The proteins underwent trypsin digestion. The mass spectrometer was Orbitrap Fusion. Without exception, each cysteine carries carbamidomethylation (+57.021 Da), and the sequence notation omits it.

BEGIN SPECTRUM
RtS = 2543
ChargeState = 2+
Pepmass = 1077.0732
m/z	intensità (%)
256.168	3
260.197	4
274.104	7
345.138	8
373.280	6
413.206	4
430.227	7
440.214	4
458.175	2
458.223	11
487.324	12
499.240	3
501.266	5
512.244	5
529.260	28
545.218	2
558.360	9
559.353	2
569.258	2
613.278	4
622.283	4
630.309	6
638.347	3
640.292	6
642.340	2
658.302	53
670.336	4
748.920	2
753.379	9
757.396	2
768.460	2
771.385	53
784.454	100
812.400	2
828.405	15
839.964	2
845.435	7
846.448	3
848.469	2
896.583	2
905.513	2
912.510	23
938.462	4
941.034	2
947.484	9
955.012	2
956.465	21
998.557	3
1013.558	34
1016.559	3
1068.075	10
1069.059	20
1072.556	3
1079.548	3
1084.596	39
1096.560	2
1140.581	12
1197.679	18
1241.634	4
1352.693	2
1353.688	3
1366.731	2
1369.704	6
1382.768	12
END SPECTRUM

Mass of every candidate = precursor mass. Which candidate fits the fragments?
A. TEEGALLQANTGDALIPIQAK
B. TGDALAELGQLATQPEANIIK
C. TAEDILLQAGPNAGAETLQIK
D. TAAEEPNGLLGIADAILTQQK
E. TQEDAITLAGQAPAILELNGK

B

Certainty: 0.99
Fragment annotation: 260.197 [y2] | 373.280 [y3] | 487.324 [y4] | 558.360 [y5] | 784.454 [y7] | 912.510 [y8] | 1013.558 [y9] | 1084.596 [y10] | 1197.679 [y11] | 1382.768 [y13] | 848.469 [y16^2] | 274.104 [b3] | 345.138 [b4] | 458.223 [b5] | 529.260 [b6] | 658.302 [b7] | 771.385 [b8] | 828.405 [b9] | 956.465 [b10] | 1140.581 [b12] | 1241.634 [b13] | 1369.704 [b14] | 440.214 [b5-H2O] | 640.292 [b7-H2O] | 753.379 [b8-H2O] | 938.462 [b10-H2O] | 430.227 [a5] | 501.266 [a6] | 630.309 [a7] | 1068.075 [p-H2O^2] | 638.347 [int PEANII]